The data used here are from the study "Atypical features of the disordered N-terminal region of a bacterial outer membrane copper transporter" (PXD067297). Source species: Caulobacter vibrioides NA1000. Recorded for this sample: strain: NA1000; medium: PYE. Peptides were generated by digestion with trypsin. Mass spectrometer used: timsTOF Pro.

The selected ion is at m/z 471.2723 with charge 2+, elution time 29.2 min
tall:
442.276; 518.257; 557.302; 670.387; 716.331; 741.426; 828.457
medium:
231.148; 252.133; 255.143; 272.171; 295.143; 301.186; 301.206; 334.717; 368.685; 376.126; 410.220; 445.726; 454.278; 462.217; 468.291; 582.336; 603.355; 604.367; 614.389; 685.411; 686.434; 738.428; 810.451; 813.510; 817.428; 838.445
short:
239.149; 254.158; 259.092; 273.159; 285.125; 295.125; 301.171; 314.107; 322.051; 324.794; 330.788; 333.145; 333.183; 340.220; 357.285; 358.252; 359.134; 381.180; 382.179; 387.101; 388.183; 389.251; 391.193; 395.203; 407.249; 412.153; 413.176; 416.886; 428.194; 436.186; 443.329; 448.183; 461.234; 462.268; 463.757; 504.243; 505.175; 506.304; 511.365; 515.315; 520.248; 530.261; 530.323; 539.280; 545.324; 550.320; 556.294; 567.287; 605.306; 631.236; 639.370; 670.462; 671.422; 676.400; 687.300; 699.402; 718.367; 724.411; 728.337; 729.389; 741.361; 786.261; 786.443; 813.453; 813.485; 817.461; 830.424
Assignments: y2 +PR 272.171, y4 +GL 442.276, y7 +AID 741.426, y8 +S 828.457, b6 557.302, b7 +L 670.387, y2-NH3 255.143, y7-NH3 724.411, y8-H2O 810.451, b6-H2O 539.280, p-H2O^2 462.268
Call: ISAIDGLPR
ID confidence: 0.98
Modified residues: none; Elemental formula: C41H72N12O13; Matched intensity: 46%; Bonds covered: 5 of 8; Protein: CRP-family transcription regulator (CCNA_01478, A0A0H3C6P7); Residues: 100-108; Termini: one end was not made by the enzyme; Order not fixed by the main ion series: A3-D5, P8-R9